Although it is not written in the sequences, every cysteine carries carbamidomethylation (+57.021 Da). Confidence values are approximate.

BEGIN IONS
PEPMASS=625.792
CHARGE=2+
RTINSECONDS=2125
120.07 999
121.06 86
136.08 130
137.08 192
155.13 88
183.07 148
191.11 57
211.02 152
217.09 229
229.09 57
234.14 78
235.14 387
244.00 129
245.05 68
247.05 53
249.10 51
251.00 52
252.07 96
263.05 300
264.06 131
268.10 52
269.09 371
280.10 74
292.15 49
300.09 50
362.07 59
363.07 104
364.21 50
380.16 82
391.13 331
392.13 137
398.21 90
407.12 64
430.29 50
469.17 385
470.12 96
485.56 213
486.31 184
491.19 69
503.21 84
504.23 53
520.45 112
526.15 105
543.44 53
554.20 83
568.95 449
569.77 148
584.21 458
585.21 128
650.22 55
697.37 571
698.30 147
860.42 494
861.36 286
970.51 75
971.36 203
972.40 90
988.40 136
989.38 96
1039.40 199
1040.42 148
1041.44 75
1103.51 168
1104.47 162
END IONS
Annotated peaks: {"Y immonium": 136.08, "y1-H2O": 137.08, "y1": 155.13, "a2": 235.14, "y2-NH3": 252.07, "b2": 263.05, "y2": 269.09, "a3": 363.07, "y3-H2O": 380.16, "b3": 391.13, "y3": 398.21, "y4": 469.17, "y4+i": 470.12, "a4": 526.15, "b4": 554.20, "y5": 584.21, "y5+i": 585.21, "b5-NH3": 650.22, "y6": 697.37, "y6+i": 698.30, "y7": 860.42, "y7+i": 861.36, "y8-H2O": 970.51, "y8": 988.40, "y8+i": 989.38, "y9": 1103.51}
Likeliest peptide: FDQYLDAENK[+8.0142] (firm)
Modified residues: a heavy SILAC label on K10
Molecular formula: C49[13C]6H79N11[15N]2O20
Calculated mass: 1249.5706 Da
Matched intensity: 52%
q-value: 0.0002
Source protein: Cell division control protein 3 (CDC3, P32457)
Protein's organism: Saccharomyces cerevisiae
Neutral mass: 1249.569 Da
Order not fixed by the main ion series: none

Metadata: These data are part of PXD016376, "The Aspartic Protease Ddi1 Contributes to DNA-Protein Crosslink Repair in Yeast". The biological source of the sample is Saccharomyces cerevisiae. Sample conditions: material: chromatin fraction. Enzymatic digestion was performed using trypsin. Fragment spectra were generated by HCD and measured on Orbitrap Fusion. Expect fragment mass errors of up to 0.5 m/z.